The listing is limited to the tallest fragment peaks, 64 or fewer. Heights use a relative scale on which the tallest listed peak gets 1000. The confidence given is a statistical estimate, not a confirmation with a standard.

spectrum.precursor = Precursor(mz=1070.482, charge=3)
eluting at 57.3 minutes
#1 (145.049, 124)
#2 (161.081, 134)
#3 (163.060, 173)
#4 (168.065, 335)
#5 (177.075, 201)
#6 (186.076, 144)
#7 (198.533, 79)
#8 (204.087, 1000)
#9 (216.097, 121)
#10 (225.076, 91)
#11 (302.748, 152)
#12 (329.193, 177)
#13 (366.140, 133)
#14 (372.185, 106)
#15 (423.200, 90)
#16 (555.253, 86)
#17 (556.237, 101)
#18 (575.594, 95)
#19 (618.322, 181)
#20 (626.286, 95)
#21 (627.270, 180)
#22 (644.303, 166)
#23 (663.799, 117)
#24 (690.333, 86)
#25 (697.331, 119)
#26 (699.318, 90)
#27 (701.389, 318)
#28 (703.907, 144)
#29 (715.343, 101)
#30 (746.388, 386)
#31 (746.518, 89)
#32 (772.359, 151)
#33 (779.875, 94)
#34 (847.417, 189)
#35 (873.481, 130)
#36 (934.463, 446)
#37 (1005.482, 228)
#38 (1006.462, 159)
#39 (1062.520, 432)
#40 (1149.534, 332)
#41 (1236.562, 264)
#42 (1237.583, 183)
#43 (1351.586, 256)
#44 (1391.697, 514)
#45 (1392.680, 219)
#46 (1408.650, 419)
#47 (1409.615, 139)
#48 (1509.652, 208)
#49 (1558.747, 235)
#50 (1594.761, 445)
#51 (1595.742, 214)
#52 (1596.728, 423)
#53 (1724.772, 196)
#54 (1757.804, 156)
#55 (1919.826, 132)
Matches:
1. AASAASNAAGPGTSASAAAGASTGDSSGASTGASTTGPR	high, 90%
PTMs: none
Calculated monoisotopic mass: 3208.4464 Da
Cleavages seen: 18 of 38
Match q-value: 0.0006
Source protein: HotDog ACOT-type domain-containing protein (CHLRE_16g683350v5, A0A2K3CUX0)
Residues: 134-172
Taxon: Chlamydomonas reinhardtii
Observed mass: 3208.424 Da
Peak labels: 329.19 [y3] | 618.32 [y6] | 746.39 [y8] | 847.42 [y9] | 934.46 [y10] | 1005.48 [y11] | 1062.52 [y12] | 1149.53 [y13] | 1236.56 [y14] | 1351.59 [y15] | 1408.65 [y16] | 1509.65 [y17] | 1596.73 [y18] | 1724.77 [y20] | 372.19 [b5] | 644.30 [b8] | 715.34 [b9] | 772.36 [b10] | 555.25 [b7-H2O] | 556.24 [b7-NH3] | 626.29 [b8-H2O] | 627.27 [b8-NH3] | 697.33 [b9-H2O] | 1595.74 [b21-H2O] | 216.10 [internal GAS]

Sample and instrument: Sample origin: Chlamydomonas reinhardtii. The study maps in vivo protease substrates of the two metacaspases (type I and type II) of the green alga Chlamydomonas reinhardtii under standard conditions and salt stress. Wild type and each metacaspase mutant were differentially labelled at protein N-termini, mixed 1:1, and N-terminal peptides enriched, giving four mixed samples (two mutants by two conditions). Digestion was done with trypsin. Spectra from Q Exactive HF, fragmentation method HCD.